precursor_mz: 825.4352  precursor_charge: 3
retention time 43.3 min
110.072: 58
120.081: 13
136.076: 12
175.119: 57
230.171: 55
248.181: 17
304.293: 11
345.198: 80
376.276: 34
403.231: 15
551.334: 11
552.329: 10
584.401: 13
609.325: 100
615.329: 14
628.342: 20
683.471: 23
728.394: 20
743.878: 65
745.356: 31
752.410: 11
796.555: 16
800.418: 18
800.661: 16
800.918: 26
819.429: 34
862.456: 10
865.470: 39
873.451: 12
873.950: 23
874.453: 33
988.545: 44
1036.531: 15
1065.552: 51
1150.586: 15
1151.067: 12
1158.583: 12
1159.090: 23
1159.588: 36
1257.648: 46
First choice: [+229.1629]-DPSTDK[+229.1629]DGPDIFPVEVER
Assignment confidence: 0.90
Mods: a TMT 6/10/11-plex tag on the N-terminus and a TMT 6/10/11-plex tag on K6
Error: +3.9 ppm
Intensity explained: 69%
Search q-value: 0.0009
Protein match: Spen family transcriptional repressor (Spen, F1M816)
Protein positions: 2148-2165
Annotation:
609.325	b7 2+
345.198	b1
743.878	b10 2+
175.119	y1
230.171	cleaved tag
1065.552	y17 2+
1257.648	y11
988.545	y8
865.470	y13 2+
819.429	prec-H2O 3+
874.453	b12 2+ isotope
745.356	b5
800.918	b11 2+ isotope
873.950	b12 2+
728.394	y6
800.418	b11 2+
1150.586	b17 2+
403.231	y3
1036.531	b15 2+
120.081	Imm-F
873.451	internal-PSTDK[+229.1629]D

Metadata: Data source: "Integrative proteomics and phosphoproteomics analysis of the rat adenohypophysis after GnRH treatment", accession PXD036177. This sample is of Rattus norvegicus origin. Sample details: material: adenohypophysis; multiplexed conditions: negative control and GnRH (gonadorelin) treated. Digestion: trypsin. Precursors were fragmented using HCD; instrument: Q Exactive HF.